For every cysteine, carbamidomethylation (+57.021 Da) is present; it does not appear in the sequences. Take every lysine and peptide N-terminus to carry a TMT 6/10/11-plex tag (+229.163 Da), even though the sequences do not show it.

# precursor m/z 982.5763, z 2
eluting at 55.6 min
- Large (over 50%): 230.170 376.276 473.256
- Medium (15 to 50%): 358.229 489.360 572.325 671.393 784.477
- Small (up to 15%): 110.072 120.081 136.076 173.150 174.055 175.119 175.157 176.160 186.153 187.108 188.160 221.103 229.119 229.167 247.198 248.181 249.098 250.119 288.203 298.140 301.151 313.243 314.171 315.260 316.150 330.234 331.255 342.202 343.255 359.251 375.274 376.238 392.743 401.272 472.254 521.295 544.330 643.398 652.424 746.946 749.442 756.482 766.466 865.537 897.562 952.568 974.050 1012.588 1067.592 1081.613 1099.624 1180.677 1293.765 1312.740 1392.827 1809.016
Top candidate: QDVVILDSVNYIK - confident
PTMs: only the fixed ones | Formula: C84[13C]8H152N18[15N]2O26 | Monoisotopic mass: 1963.1396 Da | Mass error: -0.8 ppm | Explained intensity: 86% | Bonds covered: 12 of 12 | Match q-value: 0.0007 | From protein: Protein KTI12 homolog (Kti12, Q9D1R2) | Location: 73-85 | Species: Mus musculus | Order taken from the database: none
Peak assignments:
imm. Y	136.076
int(SV)	187.108
int(LD)	229.119
whole tag	230.170
int(LDS-H2O)	298.140
int(SVN)	301.151
int(DVV)	314.171
int(LDS)	316.150
a1	330.234
int(ILD)	342.202
b1	358.229
y1-NH3	359.251
y1	376.276
b2	473.256
y2	489.360
a3	544.330
b3	572.325
a4	643.398
y3	652.424
b4	671.393
y4-NH3	749.442
a5	756.482
y4	766.466
b5	784.477
y5	865.537
b6	897.562
y6	952.568
b7	1012.588
y7	1067.592
b8-H2O	1081.613
b8	1099.624
y8	1180.677
y9	1293.765
b10	1312.740
y10	1392.827

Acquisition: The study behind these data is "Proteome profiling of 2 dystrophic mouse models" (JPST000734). The biological source of the sample is Mus musculus. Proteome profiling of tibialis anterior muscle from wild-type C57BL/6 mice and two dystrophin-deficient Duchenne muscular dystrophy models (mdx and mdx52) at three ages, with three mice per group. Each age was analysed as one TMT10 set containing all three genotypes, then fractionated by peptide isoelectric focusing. The sample: strain: C57BL/6 background; material: tibialis anterior muscle; health: mixed: healthy and Duchenne muscular dystrophy models; multiplexed genotypes: wild type, mdx, mdx52 (3 mice each); fraction: IEF fraction 25. Digestion protease: trypsin. Instrument = Q Exactive; fragmentation = HCD.